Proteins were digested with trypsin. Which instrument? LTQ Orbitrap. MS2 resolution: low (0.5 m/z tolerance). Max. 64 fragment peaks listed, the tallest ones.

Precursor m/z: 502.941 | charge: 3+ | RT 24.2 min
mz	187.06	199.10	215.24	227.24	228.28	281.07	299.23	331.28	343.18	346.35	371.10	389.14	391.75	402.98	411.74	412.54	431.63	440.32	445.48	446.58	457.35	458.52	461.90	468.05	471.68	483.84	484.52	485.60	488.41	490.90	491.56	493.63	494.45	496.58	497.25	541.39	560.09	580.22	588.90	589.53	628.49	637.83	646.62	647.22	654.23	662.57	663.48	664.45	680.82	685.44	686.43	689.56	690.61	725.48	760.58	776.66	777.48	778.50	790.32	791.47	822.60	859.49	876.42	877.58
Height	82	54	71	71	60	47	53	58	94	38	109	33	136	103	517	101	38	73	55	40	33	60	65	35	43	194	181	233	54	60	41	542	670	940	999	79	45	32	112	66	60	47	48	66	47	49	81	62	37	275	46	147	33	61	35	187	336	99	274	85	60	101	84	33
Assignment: TLRPGC(cam)PPSPIPSK (almost certain, 99%)
Elemental formula: C66H111N19O19S
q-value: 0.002
Peptide ends: one end was not made by the enzyme
Matched peaks: [(331.28, "y3+"), (541.39, "y5+"), (725.48, "y7+"), (822.60, "y8+"), (411.74, "y8++"), (215.24, "b2+"), (371.10, "b3+"), (685.44, "b6+"), (391.75, "b7++"), (483.84, "b9++"), (588.90, "b11++"), (680.82, "b13++"), (402.98, "y8-H2O++"), (187.06, "a2+"), (343.18, "a3+ or b6++"), (497.25, "prec-H2O+++"), (686.43, "b6+ iso1")]